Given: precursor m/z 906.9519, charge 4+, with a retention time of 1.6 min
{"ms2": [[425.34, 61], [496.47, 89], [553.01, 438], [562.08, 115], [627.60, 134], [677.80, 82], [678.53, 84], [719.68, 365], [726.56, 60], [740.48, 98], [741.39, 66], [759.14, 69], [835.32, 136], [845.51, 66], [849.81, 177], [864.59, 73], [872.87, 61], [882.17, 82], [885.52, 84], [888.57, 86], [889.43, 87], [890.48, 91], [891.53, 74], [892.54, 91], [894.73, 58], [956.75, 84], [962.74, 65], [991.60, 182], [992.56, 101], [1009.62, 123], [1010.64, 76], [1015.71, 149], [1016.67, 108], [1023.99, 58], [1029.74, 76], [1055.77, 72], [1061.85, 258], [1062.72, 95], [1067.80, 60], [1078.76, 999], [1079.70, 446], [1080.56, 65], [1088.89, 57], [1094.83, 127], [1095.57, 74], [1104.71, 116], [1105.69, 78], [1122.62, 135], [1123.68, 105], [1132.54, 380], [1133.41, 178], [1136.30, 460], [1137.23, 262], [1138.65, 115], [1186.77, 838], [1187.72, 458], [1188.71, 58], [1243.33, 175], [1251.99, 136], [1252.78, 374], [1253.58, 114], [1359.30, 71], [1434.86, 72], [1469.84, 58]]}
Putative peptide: VILVNSNPATIMTDPEMADATYIEPIHWEVVR
How sure: very likely, 90%
Next best: none
Modifications: none; Formula: C162H254N40O50S2; Theoretical neutral mass: 3623.8004 Da; Error: -6.0 ppm; Intensity explained: 44%; Bonds covered: 9 of 31; Neutral mass: 3623.778 Da
Peak identities: y14++ at 864.59 | y18++ at 1078.76 | y18+++ at 719.68 | y19++ at 1136.30 | y20++ at 1186.77 | y21++ at 1251.99 | y21+++ at 835.32 | y22+++ at 872.87 | y23++ at 1359.30 | y25+++ at 962.74 | y28+++ at 1067.80 | b4 at 425.34 | b7 at 740.48 | b10 at 1009.62 | b11 at 1122.62 | b11++ at 562.08 | b12++ at 627.60 | b14 at 1469.84 | b9-H2O at 890.48 | b10-H2O at 991.60 | b11-H2O at 1104.71 | b10 isotope at 1010.64 | b11 isotope at 1123.68

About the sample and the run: Proteins were proteolysed with trypsin. Source instrument: LTQ Orbitrap Velos. Fragment m/z values are accurate only to about 0.5.